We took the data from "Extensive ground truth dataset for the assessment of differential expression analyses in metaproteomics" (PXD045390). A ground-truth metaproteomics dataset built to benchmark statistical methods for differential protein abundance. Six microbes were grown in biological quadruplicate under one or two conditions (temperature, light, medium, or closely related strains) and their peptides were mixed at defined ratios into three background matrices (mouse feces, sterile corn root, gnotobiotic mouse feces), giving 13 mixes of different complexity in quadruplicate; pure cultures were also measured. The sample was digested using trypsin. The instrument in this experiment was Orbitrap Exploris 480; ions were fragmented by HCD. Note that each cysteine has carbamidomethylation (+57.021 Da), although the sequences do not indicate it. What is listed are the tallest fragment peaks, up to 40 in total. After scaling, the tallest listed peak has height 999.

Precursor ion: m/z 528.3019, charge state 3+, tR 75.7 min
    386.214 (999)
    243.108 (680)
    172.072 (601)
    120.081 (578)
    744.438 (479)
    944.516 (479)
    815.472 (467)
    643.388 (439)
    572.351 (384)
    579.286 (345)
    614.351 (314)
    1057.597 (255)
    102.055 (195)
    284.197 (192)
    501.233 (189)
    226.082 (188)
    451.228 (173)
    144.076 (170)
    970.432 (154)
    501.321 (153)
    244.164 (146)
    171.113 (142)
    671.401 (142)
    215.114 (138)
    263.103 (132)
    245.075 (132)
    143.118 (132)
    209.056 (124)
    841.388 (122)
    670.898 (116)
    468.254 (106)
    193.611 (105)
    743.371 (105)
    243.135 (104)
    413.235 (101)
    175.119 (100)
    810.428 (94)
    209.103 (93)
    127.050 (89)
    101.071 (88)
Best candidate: NGALGIIEATAATRPK, very strong
Molecular formula: C68H119N21O22 | Share of listed intensity explained: 59% | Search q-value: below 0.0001 | Precursor neutral mass: 1581.884 Da | Residues the ladder does not order: N1-G2, G5-I6, A12-R14, P15-K16
Marked peaks:
| m/z | ion |
|---|---|
| 243.108 | b3 |
| 172.072 | b2 |
| 744.438 | y7 |
| 944.516 | y9 |
| 815.472 | y8 |
| 643.388 | y6 |
| 572.351 | y5 |
| 614.351 | y12 2+ |
| 1057.597 | y10 |
| 102.055 | imm(E) |
| 284.197 | int(LGI) |
| 226.082 | b3-NH3 |
| 144.076 | a2 |
| 244.164 | y2 |
| 171.113 | int(LG) |
| 671.401 | y13 2+ M+1 |
| 215.114 | a3 |
| 143.118 | int(LG-CO) |
| 670.898 | y13 2+ |
| 243.135 | int(IE) |
Likely interfering peptide: HAELQFDELDPGGR/3 at m/z 528.59, with y1 175.119, b2 209.103, y4 386.214, b4 451.228, b5 579.286, y7 743.371, b7 841.388